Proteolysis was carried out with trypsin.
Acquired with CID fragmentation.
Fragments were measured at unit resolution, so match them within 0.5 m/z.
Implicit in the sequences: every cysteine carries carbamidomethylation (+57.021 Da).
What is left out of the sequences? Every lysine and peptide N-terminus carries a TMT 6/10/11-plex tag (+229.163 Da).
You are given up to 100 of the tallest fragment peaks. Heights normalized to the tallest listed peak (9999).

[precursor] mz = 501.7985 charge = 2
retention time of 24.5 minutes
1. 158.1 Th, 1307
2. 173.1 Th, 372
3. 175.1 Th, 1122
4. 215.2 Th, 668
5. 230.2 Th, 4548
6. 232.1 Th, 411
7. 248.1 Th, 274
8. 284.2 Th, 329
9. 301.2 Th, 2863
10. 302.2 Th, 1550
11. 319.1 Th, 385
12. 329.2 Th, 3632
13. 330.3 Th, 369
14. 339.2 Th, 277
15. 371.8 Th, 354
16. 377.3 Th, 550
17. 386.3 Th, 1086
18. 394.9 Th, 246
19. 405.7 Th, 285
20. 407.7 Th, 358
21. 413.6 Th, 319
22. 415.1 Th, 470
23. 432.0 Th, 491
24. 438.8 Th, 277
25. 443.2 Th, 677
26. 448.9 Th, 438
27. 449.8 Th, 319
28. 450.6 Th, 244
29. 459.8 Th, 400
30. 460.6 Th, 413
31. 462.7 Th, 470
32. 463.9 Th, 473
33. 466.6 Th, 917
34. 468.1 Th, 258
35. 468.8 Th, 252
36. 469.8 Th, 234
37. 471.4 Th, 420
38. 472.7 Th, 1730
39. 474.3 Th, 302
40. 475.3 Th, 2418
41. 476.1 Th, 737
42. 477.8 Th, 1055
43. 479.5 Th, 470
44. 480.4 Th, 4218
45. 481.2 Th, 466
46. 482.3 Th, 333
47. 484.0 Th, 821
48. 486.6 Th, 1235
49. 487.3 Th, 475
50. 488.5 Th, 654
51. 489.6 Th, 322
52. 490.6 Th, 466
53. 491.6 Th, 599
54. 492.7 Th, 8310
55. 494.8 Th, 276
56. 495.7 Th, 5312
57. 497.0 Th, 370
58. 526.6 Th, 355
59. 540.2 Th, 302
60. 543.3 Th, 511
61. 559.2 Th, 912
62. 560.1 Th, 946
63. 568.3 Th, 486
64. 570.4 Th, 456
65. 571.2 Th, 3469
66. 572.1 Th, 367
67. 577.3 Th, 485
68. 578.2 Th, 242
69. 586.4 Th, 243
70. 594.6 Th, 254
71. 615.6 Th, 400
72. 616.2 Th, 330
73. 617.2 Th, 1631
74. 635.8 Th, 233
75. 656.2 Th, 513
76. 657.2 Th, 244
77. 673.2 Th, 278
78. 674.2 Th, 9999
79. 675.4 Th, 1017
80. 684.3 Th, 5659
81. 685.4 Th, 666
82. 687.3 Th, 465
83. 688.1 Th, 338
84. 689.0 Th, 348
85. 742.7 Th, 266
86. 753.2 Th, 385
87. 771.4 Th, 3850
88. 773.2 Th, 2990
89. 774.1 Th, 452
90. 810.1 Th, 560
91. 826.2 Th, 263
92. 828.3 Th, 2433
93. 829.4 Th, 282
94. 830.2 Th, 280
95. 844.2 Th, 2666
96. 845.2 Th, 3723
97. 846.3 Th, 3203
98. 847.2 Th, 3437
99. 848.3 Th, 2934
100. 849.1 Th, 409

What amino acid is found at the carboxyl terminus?
The residue is arginine (R).

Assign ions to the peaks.
mz,ion
175.1,y1 +R
232.1,y2 +G
319.1,y3 +S
560.1,y6 +GAL
617.2,y7 +G
674.2,y8 +G
329.2,b1 +V
386.3,b2 +G
443.2,b3 +G
571.2,b5 +GA
684.3,b6 +L
771.4,b7 +S
828.3,b8 +G
158.1,y1-NH3
301.2,a1
492.7,parent-H2O++
572.1,b5 13C
675.4,y8 13C
685.4,b6 13C
829.4,b8 13C

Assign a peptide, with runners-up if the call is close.
VGGGALSGR, 0.99

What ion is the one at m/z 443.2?
The peak at m/z 443.2 is assigned to b3, which represents the first 3 residues (VGG), charge 1+.

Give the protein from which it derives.
Adenylate cyclase type 1 (Adcy1, O88444), residues 774 to 782.

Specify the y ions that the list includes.
y1, y2, y3, y6, y7 and y8.

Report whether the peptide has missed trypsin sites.
There are none.